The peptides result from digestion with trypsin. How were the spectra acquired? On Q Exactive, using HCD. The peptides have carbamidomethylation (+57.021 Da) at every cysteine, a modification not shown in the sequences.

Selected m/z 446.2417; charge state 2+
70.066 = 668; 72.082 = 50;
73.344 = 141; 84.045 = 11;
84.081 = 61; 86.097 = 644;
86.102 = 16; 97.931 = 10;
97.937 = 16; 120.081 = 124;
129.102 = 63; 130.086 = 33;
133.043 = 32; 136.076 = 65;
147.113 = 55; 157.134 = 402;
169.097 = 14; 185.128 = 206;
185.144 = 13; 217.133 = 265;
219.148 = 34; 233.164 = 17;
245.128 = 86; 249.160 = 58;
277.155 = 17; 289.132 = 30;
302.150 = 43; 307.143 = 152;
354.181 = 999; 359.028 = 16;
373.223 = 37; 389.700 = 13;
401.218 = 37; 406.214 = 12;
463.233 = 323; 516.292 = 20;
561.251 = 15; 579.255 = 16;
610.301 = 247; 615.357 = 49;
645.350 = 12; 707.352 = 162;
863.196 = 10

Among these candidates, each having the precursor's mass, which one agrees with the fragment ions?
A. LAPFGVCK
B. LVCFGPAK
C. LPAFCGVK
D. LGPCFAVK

Option A, LAPFGVCK.

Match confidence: 0.99
Assignments: {"imm(P)": 70.066, "imm(V)": 72.082, "imm(K-NH3)": 84.081, "imm(L/I)": 86.097, "imm(F)": 120.081, "y(1)-H2O": 129.102, "y(1)-NH3": 130.086, "imm(C(cam))": 133.043, "y(1)": 147.113, "a(2)": 157.134, "int AP": 169.097, "b(2)": 185.128, "int PF-CO": 217.133, "int PF": 245.128, "y(2)-H2O": 289.132, "int PFG": 302.150, "y(2)": 307.143, "y(6)^2": 354.181, "y(7)^2": 389.700, "int PFGV": 401.218, "y(3)": 406.214, "y(4)": 463.233, "int PFGVC": 561.251, "y(5)": 610.301, "y(6)": 707.352}